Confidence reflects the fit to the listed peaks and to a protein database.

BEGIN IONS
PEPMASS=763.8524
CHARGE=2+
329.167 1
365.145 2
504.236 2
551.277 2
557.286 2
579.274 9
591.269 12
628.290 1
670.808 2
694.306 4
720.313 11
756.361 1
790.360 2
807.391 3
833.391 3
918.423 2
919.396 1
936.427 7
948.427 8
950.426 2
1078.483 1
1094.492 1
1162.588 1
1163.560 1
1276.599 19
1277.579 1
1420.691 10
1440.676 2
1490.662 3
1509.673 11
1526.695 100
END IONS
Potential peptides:
#1 SYNK(hib)DLESAEER: high
Modifications: hydroxyisobutyrylation on K4; Formula: C63H99N17O27; Theoretical neutral mass: 1525.6896 Da; Error: +0.4 ppm; Intensity explained: 82%; Cleavages seen: 8 of 11; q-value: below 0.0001; Species: Mus musculus
Peak identities: y4 504.24 | y5 591.27 | y6 720.31 | y7 833.39 | y8 948.43 | y10 1276.60 | b3 365.15 | b4 579.27 | b5 694.31 | b6 807.39 | b7 936.43 | b9 1094.49 | b6-NH3 790.36 | b7-H2O 918.42 | b7-NH3 919.40 | a4 551.28 | precursor 1526.70

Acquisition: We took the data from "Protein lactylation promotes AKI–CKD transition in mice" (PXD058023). The sample analysed here came from Mus musculus. The protease used was trypsin. For these measurements the instrument was timsTOF Pro. Fragment m/z values are singly charged equivalents where a charge could be assigned, and as recorded otherwise.